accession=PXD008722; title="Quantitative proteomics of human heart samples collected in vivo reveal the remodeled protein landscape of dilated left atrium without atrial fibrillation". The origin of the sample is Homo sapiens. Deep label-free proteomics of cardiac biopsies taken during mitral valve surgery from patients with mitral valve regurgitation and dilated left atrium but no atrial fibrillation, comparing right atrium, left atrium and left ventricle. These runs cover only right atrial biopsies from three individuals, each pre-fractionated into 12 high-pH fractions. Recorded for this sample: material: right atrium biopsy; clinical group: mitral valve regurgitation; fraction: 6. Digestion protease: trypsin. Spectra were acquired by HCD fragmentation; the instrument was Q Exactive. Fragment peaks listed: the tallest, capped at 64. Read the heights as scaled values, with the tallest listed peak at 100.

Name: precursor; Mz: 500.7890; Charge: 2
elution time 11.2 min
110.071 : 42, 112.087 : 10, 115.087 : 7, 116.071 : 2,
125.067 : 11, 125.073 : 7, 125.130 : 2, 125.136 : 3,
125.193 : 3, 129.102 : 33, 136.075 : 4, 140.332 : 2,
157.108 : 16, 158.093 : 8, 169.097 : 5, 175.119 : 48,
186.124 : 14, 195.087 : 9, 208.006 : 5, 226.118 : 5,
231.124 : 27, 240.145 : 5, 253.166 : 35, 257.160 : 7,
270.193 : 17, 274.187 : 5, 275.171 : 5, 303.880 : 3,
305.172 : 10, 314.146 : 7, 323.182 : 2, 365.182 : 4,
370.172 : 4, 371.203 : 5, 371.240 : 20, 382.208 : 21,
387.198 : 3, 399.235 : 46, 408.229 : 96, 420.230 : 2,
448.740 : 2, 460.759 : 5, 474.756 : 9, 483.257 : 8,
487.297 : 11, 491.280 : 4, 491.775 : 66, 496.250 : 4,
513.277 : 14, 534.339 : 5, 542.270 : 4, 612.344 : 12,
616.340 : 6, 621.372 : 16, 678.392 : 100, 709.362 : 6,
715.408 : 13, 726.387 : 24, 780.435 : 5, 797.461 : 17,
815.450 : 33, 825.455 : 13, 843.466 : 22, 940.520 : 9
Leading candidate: GKHGSFLVR (very likely)
Modified residues: none
Molecular formula: C45H73N15O11
Backbone bonds with an ion: 6 of 8
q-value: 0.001
Measured neutral mass: 999.563 Da
Peak assignments: immonium H 110.071 | immonium R-NH3 112.087 | y1-H2O 157.108 | y1-NH3 158.093 | b2-NH3 169.097 | y1 175.119 | b2 186.124 | int HG 195.087 | y2-NH3 257.160 | y2 274.187 | b3-H2O 305.172 | b3 323.182 | y7++ 408.229 | y4 534.339 | y5 621.372 | y6 678.392 | y7 815.450
Probably mixed in: RQVEVNVR (2+), giving y4 487.297 | b4 513.277 | b5 612.344 | y5 616.340 | y6 715.408 | b6 726.387 | b7 825.455 | y7 843.466